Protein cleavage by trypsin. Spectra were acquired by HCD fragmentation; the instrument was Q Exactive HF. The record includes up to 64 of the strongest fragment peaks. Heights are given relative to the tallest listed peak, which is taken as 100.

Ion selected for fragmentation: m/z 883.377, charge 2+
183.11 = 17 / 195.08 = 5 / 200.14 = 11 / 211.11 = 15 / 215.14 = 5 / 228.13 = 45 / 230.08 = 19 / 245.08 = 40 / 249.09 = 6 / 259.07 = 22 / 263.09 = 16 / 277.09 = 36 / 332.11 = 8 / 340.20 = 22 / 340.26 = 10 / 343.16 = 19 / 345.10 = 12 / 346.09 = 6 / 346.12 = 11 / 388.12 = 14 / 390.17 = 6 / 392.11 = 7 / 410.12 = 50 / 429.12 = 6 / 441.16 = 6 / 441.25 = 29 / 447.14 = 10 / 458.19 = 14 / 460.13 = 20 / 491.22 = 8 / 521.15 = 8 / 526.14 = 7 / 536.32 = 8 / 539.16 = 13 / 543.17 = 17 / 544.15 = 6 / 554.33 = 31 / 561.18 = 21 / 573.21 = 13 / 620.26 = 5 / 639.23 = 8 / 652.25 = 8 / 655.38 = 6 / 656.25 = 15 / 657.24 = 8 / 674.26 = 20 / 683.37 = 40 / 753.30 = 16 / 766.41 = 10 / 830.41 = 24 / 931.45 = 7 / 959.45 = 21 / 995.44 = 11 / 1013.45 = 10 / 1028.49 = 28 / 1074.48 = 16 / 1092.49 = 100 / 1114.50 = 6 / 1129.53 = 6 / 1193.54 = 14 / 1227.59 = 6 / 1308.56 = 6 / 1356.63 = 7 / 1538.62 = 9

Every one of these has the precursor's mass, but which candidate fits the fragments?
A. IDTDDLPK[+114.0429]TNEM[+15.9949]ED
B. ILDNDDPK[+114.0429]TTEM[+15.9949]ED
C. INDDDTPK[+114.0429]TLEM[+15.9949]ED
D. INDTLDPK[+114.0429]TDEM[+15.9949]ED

C; INDDDTPK[+114.0429]TLEM[+15.9949]ED. Series b and y, matched ions: 5 for A, 5 for B, 19 for C and 8 for D.

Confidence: 99%
Ions assigned:
ion	m/z
a2	200.14
b2-NH3	211.11
internal TL	215.14
b2	228.13
internal ND	230.08
y2-H2O	245.08
internal EM[+15.9949]-CO	249.09
internal EM[+15.9949]-H2O	259.07
y2	263.09
internal EM[+15.9949]	277.09
internal DDT	332.11
internal PK[+114.0429]	340.20
b3	343.16
internal NDD	345.10
internal DDD	346.09
y3-CH4SO	346.12
internal LEM[+15.9949]	390.17
y3-H2O	392.11
y3	410.12
b4-NH3	441.16
internal TPK[+114.0429]	441.25
internal DDDT	447.14
b4	458.19
internal NDDD	460.13
internal TLEM[+15.9949]	491.22
y4-H2O	521.15
y4	539.16
internal PK[+114.0429]TL	554.33
b5	573.21
y5	652.25
b6-H2O	656.25
b6-NH3	657.24
b6	674.26
internal PK[+114.0429]TLE	683.37
y6	753.30
internal PK[+114.0429]TLEM[+15.9949]	830.41
y7	995.44
b8	1013.45
y8-CH4SO	1028.49
y8-H2O	1074.48
y8	1092.49
b9	1114.50
y9-CH4SO	1129.53
y9	1193.54
b10	1227.59
y10	1308.56
b11	1356.63
y12	1538.62